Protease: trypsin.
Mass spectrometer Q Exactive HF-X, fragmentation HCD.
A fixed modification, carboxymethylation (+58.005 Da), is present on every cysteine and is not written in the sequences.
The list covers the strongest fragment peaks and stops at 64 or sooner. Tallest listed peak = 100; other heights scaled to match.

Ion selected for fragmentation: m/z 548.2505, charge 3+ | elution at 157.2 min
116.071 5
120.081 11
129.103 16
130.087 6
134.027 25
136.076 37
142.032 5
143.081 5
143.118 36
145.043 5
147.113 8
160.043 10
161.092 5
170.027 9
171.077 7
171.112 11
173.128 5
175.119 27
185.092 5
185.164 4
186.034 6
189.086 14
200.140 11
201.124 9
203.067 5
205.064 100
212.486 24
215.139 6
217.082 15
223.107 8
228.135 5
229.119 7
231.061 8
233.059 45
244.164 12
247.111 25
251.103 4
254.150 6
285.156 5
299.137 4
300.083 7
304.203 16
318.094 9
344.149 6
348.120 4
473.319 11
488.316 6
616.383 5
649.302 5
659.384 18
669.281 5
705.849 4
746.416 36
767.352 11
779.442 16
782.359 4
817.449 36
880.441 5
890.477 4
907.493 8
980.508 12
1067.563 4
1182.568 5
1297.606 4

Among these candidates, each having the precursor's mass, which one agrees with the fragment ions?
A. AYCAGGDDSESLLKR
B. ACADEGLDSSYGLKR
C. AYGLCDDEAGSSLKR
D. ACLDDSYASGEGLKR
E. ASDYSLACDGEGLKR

Chosen: D (ACLDDSYASGEGLKR). b and y ions that find a matching peak: 1 for A, 4 for B, 1 for C, 12 for D and 3 for E.

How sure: 99%
Assigned peaks: 175.119 y1, 473.319 y4, 659.384 y6, 746.416 y7, 817.449 y8, 980.508 y9, 1067.563 y10, 1182.568 y11, 1297.606 y12, 649.302 y12++, 705.849 y13++, 233.059 b2, 200.140 y3-NH3++, 205.064 a2, 143.118 internal GL-CO, 171.112 internal GL, 201.124 internal LD-CO, 203.067 internal DS, 223.107 internal SY-CO, 229.119 internal LD, 231.061 internal DD, 251.103 internal SY, 300.083 internal DDS-H2O, 318.094 internal DDS, 136.076 imm. Y